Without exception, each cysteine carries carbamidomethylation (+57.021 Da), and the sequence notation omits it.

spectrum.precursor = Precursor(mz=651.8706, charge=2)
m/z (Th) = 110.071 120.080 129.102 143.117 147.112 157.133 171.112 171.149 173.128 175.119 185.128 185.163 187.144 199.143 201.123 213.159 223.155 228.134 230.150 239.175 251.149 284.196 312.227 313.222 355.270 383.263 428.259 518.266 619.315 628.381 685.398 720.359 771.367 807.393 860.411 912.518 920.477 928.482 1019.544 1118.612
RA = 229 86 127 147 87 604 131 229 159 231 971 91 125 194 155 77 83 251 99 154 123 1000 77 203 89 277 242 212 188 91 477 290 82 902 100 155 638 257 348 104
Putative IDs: {"AIVVLSTTGNTAR": "secure, 99%"}
Modifications: none
Precursor mass error: -2.8 ppm
Bonds covered: 8 of 12
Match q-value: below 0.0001
Protein match: Pyruvate kinase 2 (PYK2, P52489)
Position in protein: 399-411
Protein's organism: Saccharomyces cerevisiae
Precursor neutral mass: 1301.727 Da
Order not fixed by the main ion series: A1-I2, G9-A12
Fragment matches:
ion	m/z
a2	157.133
int VV-CO	171.149
int LS-CO	173.128
y1	175.119
b2	185.128
int IV-CO	185.163
int VV	199.143
int LS	201.123
int IV	213.159
b3	284.196
int IVV	312.227
a4	355.270
b4	383.263
y5	518.266
y6	619.315
y7	720.359
y8	807.393
y9	920.477
y10	1019.544
y11	1118.612

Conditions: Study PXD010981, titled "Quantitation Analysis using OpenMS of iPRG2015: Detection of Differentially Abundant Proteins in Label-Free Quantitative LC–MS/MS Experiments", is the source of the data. The sample analysed here came from Saccharomyces cerevisiae. Benchmark study testing how statistical analysis affects the detection of differentially abundant proteins in label-free LC-MS/MS. Four samples with a constant yeast tryptic digest background were spiked with six proteins at different known amounts, and each sample was analysed in three acquisitions. This project holds the OpenMS analysis exported to mzTab. Yeast tryptic digest (200 ng) spiked with six protein digests; reduced, iodoacetamide-alkylated, trypsin digested; 110 min C18 nanoLC gradient on Easy-nLC 1000; Q Exactive DDA top-10 HCD, profile mode. Recorded for this sample: strain: S288c (ATCC 204508); material: tryptic digest of whole cells with spiked-in protein digests; spike-in mixture: sample 1. The digesting enzyme was trypsin. Acquisition: HCD on Q Exactive.